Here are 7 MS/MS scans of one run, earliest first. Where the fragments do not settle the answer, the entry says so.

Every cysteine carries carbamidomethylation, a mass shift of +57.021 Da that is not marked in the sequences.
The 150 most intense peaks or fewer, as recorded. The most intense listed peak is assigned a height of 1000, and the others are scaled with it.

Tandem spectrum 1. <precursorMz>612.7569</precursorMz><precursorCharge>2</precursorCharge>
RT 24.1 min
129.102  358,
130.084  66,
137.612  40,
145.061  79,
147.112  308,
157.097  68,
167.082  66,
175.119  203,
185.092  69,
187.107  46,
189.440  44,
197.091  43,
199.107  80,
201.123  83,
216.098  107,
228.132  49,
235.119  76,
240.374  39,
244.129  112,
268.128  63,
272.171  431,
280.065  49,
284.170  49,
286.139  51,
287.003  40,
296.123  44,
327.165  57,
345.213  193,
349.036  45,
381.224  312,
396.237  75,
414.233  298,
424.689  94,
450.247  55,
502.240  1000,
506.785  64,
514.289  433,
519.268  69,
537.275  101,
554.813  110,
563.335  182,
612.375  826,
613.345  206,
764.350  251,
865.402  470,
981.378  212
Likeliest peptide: SGVTNMSS[+79.9663]PHK 0.90; SGVTNMS[+79.9663]SPHK 0.05
The fragments leave the site open.
Modified residues: phosphorylation on S8
Precursor mass error: -1.1 ppm
Peak assignments (best match): {"147.112": "y1 +K", "284.170": "y2 +H", "381.224": "y3 +P", "981.378": "y8", "145.061": "b2 +SG", "244.129": "b3 +V", "129.102": "y1-H2O", "130.084": "y1-NH3", "450.247": "y4-H3PO4", "537.275": "y5-H3PO4", "327.165": "b4-H2O"}

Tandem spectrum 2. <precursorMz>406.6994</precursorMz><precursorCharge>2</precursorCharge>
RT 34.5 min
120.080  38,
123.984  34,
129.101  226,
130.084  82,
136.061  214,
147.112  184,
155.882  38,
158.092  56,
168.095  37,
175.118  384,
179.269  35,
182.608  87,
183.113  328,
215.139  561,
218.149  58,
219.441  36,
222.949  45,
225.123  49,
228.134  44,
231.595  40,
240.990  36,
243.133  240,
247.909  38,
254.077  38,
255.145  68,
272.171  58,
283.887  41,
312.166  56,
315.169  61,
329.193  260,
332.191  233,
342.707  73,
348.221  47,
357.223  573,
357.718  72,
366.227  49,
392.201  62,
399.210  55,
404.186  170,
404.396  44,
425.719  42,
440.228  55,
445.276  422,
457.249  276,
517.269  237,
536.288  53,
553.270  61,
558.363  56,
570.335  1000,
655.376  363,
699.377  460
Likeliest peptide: S[+79.9663]SILNAK 0.35; S[+79.9663]SLLNAK 0.35; SS[+79.9663]ILNAK 0.20
Peak assignments (best match): {"147.112": "y1 +K", "218.149": "y2 +A", "332.191": "y3 +N", "445.276": "y4 +L", "558.363": "y5 +I", "129.101": "y1-H2O", "130.084": "y1-NH3", "315.169": "y3-NH3"}

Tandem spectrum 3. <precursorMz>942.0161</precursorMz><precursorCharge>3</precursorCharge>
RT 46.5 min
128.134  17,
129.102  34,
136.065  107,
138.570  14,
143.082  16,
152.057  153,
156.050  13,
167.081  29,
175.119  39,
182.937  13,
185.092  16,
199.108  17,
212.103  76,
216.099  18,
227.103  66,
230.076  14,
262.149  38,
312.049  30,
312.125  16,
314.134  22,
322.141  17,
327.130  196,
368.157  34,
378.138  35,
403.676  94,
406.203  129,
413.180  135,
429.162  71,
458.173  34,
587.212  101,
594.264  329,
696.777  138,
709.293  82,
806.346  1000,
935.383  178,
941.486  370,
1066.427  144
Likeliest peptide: QNST[+79.9663]PESDYDNTPNDMEPDGMGSSR 0.35; QNS[+79.9663]TPESDYDNTPNDMEPDGMGSSR 0.25; QNSTPESDYDNT[+79.9663]PNDMEPDGMGSSR 0.15; QNSTPES[+79.9663]DYDNTPNDMEPDGMGSSR 0.10
The fragments leave the site open.
Peak assignments (best match): {"175.119": "y1 +R", "262.149": "y2 +S", "406.203": "y4 +GS", "594.264": "y6 +GM", "709.293": "y7 +D", "806.346": "y8 +P", "403.676": "y8++", "935.383": "y9 +E", "1066.427": "y10 +M", "696.777": "y13++ +PND", "312.125": "b3-H2O", "413.180": "b4-H3PO4", "199.108": "TP internal", "212.103": "PN internal", "216.099": "NT internal", "227.103": "PE internal", "230.076": "DN internal", "314.134": "PES internal", "327.130": "PND internal", "429.162": "PESD internal", "587.212": "PNDME internal"}

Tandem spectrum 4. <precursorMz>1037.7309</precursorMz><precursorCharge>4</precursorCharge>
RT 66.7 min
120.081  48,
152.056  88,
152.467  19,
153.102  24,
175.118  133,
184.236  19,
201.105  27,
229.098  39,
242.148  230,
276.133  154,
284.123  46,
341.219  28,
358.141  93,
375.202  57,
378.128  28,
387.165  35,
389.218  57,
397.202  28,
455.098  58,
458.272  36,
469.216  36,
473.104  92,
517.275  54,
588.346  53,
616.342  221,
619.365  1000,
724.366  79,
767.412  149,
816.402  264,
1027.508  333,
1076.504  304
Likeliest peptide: LQFQVPEGLCASS[+79.9663]PTLTSPMEYPSPVNSLHT[+79.9663]PPLHR 0.20; LQFQVPEGLCASSPTLTS[+79.9663]PMEYPSPVNSLHT[+79.9663]PPLHR 0.20; LQFQVPEGLCASS[+79.9663]PTLTSPMEYPSPVNS[+79.9663]LHTPPLHR 0.10; LQFQVPEGLCASSPTLTS[+79.9663]PMEYPSPVNS[+79.9663]LHTPPLHR 0.10
The fragments leave the site open.
Peak assignments (best match): {"175.118": "y1 +R", "619.365": "y5", "469.216": "y7++ +HT[+79.9663]", "724.366": "y12++", "816.402": "y14++ +PS", "1076.504": "y18++", "242.148": "b2 +LQ", "389.218": "b3 +F", "517.275": "b4 +Q", "616.342": "b5 +V", "767.412": "y14-H3PO4++", "1027.508": "y18-H3PO4++", "588.346": "a5", "201.105": "PM-CO internal", "229.098": "PM internal", "276.133": "QF internal", "284.123": "PEG internal", "358.141": "PME internal", "375.202": "FQV internal", "120.081": "immonium F"}

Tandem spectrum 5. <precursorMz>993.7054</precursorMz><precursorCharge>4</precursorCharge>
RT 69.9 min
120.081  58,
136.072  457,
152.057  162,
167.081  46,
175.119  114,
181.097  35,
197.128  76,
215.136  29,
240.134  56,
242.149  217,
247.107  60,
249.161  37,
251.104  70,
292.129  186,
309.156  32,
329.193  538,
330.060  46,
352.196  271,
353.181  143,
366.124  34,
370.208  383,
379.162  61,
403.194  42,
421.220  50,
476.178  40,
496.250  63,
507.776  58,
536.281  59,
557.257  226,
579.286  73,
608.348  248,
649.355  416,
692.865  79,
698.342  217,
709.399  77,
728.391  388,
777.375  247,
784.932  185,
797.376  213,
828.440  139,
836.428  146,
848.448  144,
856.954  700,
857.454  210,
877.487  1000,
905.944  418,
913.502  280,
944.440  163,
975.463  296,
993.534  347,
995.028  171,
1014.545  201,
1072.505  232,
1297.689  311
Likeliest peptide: QIQPS[+79.9663]PPWSYDQSYQYLGSIASPSVHPATPIS[+79.9663]PGR 0.35; QIQPSPPWSYDQSY[+79.9663]QYLGSIASPSVHPATPIS[+79.9663]PGR 0.15; QIQPSPPWS[+79.9663]YDQSYQYLGSIASPSVHPATPIS[+79.9663]PGR 0.15; QIQPSPPWSYDQS[+79.9663]YQYLGSIASPSVHPATPIS[+79.9663]PGR 0.10
The fragments leave the site open.
Peak assignments (best match): {"175.119": "y1 +R", "329.193": "y3 +PG", "975.463": "y9", "698.342": "y13++", "777.375": "y15++ +AS", "905.944": "y18++ +GSI", "242.149": "b2 +QI", "370.208": "b3 +Q", "608.348": "y6-H3PO4", "709.399": "y7-H3PO4", "877.487": "y9-H3PO4", "1014.545": "y10-H3PO4", "507.776": "y10-H3PO4++", "1297.689": "y13-H3PO4", "649.355": "y13-H3PO4++", "692.865": "y14-H3PO4++", "728.391": "y15-H3PO4++", "784.932": "y16-H3PO4++", "828.440": "y17-H3PO4++", "856.954": "y18-H3PO4++", "913.502": "y19-H3PO4++", "352.196": "b3-H2O", "353.181": "b3-NH3", "536.281": "b5-H3PO4", "251.104": "SY internal", "292.129": "YQ internal", "379.162": "QSY internal", "421.220": "PSVH internal", "857.454": "y18-H3PO4++ 13C"}

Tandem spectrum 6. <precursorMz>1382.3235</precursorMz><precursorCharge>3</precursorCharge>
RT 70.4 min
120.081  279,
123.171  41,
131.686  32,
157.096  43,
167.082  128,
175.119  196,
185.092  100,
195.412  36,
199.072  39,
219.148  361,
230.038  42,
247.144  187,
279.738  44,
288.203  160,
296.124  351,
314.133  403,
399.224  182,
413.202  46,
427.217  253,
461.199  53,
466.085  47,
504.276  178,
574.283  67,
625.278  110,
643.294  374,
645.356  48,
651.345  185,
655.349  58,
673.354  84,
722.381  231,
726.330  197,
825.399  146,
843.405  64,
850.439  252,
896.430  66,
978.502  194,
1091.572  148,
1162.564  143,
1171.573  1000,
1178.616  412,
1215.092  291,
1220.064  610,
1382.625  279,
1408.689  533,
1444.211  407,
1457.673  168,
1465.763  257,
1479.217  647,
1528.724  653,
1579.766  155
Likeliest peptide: VFPSEITDTVAASTAQSPGMNLSHS[+79.9663]ASSLSLQQAFSELR 0.40; VFPSEITDTVAASTAQSPGMNLS[+79.9663]HSASSLSLQQAFSELR 0.35
The fragments leave the site open.
Peak assignments (best match): {"175.119": "y1 +R", "288.203": "y2 +L", "504.276": "y4 +SE", "651.345": "y5 +F", "722.381": "y6 +A", "850.439": "y7 +Q", "978.502": "y8 +Q", "1178.616": "y10 +SL", "1465.763": "y13 +SSL", "1457.673": "y27++", "247.144": "b2 +VF", "673.354": "b6", "843.405": "y15-H2O++", "1171.573": "y22-H3PO4++", "1215.092": "y23-H3PO4++", "1408.689": "y27-H3PO4++", "1444.211": "y28-H3PO4++", "1579.766": "y31-H3PO4++", "655.349": "b6-H2O", "219.148": "a2", "645.356": "a6", "157.096": "PS-CO internal", "167.082": "PS-H2O internal", "185.092": "PS internal", "296.124": "PSE-H2O internal", "314.133": "PSE internal", "427.217": "PSEI internal", "461.199": "FPSE internal", "643.294": "PSEITD internal", "120.081": "immonium F"}

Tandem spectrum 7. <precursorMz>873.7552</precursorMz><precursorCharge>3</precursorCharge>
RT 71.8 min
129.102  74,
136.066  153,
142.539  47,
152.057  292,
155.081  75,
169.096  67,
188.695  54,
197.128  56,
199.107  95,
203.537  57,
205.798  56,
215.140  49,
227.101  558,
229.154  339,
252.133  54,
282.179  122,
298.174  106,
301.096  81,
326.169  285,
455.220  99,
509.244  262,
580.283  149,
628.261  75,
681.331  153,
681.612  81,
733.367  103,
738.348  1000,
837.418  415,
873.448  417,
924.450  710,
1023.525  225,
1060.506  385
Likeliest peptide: TLCGT[+79.9663]PTYLAPEVLVSVGTAGYNR 0.60; T[+79.9663]LCGTPTYLAPEVLVSVGTAGYNR 0.15; TLCGTPT[+79.9663]YLAPEVLVSVGTAGYNR 0.10
The fragments leave the site open.
Peak assignments (best match): {"509.244": "y4", "580.283": "y5 +A", "681.331": "y6 +T", "738.348": "y7 +G", "837.418": "y8 +V", "924.450": "y9 +S", "1023.525": "y10 +V", "215.140": "b2 +TL", "197.128": "b2-H2O", "1060.506": "b10-H3PO4", "169.096": "AP internal", "199.107": "PT internal", "227.101": "PE internal", "282.179": "LAP internal", "326.169": "PEV internal"}

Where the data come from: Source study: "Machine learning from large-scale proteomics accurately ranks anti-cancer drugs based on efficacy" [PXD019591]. The sample derives from Homo sapiens. Sample details: material: cancer cell line. Digestion of the proteins employed trypsin. Source instrument: Q Exactive Plus.